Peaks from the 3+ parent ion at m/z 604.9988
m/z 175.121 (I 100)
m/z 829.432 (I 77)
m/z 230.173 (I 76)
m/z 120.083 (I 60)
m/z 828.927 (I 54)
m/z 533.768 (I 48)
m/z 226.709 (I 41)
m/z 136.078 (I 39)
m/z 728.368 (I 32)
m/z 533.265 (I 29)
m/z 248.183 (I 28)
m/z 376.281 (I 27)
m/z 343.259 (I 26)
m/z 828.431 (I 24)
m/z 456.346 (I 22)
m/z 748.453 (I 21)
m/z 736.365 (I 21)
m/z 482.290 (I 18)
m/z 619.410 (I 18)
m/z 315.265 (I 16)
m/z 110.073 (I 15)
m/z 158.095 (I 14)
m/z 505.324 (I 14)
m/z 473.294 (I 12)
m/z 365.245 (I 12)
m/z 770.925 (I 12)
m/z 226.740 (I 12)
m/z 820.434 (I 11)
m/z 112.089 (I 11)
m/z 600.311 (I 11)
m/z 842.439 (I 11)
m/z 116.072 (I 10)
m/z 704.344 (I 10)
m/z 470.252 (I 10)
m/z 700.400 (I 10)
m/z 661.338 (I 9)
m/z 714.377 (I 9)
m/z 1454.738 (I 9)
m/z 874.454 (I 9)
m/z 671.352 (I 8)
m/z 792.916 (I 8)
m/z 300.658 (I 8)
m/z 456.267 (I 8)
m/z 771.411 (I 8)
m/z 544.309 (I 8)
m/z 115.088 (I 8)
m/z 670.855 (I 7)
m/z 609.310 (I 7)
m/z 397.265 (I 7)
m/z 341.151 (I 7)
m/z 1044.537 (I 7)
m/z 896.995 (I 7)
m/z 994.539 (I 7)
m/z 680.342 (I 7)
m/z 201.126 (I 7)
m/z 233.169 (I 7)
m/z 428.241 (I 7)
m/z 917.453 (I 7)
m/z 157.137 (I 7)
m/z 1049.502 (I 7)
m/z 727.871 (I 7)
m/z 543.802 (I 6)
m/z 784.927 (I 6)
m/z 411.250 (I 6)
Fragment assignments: 175.121 -> y1 +R, 473.294 -> y4 +NIA, 820.434 -> y7 +VPE[Cation:Na], 533.265 -> y10^2+ +MGG, 343.259 -> b1 +[TMT6plex]-I, 456.346 -> b2 +L, 619.410 -> b3 +Y, 748.453 -> b4 +E, 1454.738 -> b11, 158.095 -> y1-NH3, 456.267 -> y4-NH3, 704.344 -> y6-NH3, 917.453 -> y9-NH3, 315.265 -> a1, 112.089 -> R-NH3 immonium, 136.078 -> Y immonium, 230.173 -> whole tag
Candidate: [TMT6plex]-ILYEMGGVPENIAR with a sodium ion in place of a proton (+21.982 Da) (unlocalised), probability 0.90
Protein's organism: Arabidopsis thaliana

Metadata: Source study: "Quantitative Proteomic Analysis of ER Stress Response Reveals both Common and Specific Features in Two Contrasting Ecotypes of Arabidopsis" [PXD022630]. The sample analysed here came from Arabidopsis thaliana. Recorded for this sample: material: whole seedlings. Digest: trypsin. Instrument: Q Exactive (fragmentation by HCD).